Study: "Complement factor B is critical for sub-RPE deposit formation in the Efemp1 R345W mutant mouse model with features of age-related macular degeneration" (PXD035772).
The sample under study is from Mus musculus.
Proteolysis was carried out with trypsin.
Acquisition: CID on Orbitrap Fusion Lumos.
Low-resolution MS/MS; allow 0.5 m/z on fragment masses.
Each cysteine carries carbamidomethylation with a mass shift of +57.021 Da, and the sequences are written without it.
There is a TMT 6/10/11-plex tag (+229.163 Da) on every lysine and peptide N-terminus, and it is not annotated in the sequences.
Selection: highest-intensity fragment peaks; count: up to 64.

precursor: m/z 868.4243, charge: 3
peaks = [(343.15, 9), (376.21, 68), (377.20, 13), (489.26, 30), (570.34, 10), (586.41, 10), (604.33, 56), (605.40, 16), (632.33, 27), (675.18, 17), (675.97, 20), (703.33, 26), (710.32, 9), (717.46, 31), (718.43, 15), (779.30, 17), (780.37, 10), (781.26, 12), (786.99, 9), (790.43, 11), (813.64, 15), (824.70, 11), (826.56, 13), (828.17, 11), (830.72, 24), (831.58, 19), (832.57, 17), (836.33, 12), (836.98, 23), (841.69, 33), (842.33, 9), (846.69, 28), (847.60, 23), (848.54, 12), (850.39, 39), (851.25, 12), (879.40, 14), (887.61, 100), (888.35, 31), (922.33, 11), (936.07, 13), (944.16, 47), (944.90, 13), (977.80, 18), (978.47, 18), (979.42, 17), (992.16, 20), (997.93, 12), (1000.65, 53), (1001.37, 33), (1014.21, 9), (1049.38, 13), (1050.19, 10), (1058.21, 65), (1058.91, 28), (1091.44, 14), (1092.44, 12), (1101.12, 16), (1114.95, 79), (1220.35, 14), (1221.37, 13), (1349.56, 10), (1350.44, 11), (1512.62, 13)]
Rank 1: CEMEAQNQEYNM[+15.9949]LLDIK
Confidence: confident, 99%
Molecular formula: C104[13C]8H181N25[15N]2O37S3; Precursor mass error: +1.1 ppm; Explained intensity: 58%; Protein match: Keratin, type I cytoskeletal 15 (Krt15, Q61414); Position in protein: 373-389; Protein's organism: Mus musculus; Residues whose order the peaks leave open: C1-E4, N7-Q8, N11-M12
Ions assigned: 376.21 y1+, 377.20 y1+ 13C, 489.26 y2+, 586.41 y3-H2O+, 604.33 y3+, 605.40 y3+ 13C, 632.33 b3-H2O+, 675.18 b9++, 717.46 y4+, 718.43 y4+ 13C, 779.30 b4+, 780.37 b4+ 13C, 830.72 y5+, 850.39 b5+, 851.25 b5+ 13C, 887.61 b12++, 944.16 b13++, 977.80 y14++ or y6+, 978.47 b6+, 1000.65 b14++, 1058.21 b15++, 1091.44 y7+, 1114.95 b16++, 1220.35 b8+, 1221.37 b8+ 13C, 1349.56 b9+, 1512.62 b10+